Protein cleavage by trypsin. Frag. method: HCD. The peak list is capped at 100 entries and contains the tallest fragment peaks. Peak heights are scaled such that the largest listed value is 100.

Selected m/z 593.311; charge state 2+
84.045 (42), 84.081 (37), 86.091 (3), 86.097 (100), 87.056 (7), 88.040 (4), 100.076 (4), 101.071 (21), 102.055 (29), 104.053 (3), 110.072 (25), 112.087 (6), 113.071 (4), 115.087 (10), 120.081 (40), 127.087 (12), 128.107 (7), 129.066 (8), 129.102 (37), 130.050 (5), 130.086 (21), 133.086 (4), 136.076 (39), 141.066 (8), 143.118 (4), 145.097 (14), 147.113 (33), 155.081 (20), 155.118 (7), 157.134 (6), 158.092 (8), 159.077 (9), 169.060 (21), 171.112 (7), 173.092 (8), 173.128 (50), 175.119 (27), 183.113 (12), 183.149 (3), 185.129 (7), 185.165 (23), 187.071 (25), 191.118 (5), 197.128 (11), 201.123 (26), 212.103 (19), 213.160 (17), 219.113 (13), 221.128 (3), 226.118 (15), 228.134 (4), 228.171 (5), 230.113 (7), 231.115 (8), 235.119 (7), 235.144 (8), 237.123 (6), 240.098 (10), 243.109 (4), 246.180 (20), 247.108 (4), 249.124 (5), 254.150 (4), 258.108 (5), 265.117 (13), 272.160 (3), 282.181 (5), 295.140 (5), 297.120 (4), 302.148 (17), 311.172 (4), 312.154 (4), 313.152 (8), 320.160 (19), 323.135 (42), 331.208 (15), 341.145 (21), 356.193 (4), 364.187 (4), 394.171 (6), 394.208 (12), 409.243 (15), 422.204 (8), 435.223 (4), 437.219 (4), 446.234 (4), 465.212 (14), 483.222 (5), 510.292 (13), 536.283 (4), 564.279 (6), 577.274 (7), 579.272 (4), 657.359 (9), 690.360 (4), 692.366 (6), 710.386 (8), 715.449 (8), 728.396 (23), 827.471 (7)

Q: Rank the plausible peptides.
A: EGATVAFTYVK (firm, 99%)

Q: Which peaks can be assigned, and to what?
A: 84.045 [imm. E-H2O]; 120.081 [imm. F]; 136.076 [imm. Y]; 129.102 [y1-H2O]; 84.081 [imm. K-NH3]; 147.113 [y1]; 102.055 [a1]; 187.071 [b2]; 728.396 [y6]; 169.060 [b2-H2O]; 341.145 [b4-H2O]; 130.086 [y1-NH3]; 246.180 [y2]; 320.160 [internal AFT]; 302.148 [internal AFT-H2O]; 409.243 [y3]; 510.292 [y4]; 240.098 [b3-H2O]; 657.359 [y5]; 159.077 [a2]; 710.386 [y6-H2O]; 827.471 [y7]; 230.113 [a3]; 483.222 [internal AFTY]; 258.108 [b3]; 228.171 [y2-H2O]; 254.150 [internal ATV-H2O]; 364.187 [internal TYV]; 272.160 [internal ATV]

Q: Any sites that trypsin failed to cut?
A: No missed cleavages.

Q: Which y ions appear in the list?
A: y1, y2, y3, y4, y5, y6 and y7.

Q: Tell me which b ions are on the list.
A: b2 and b3.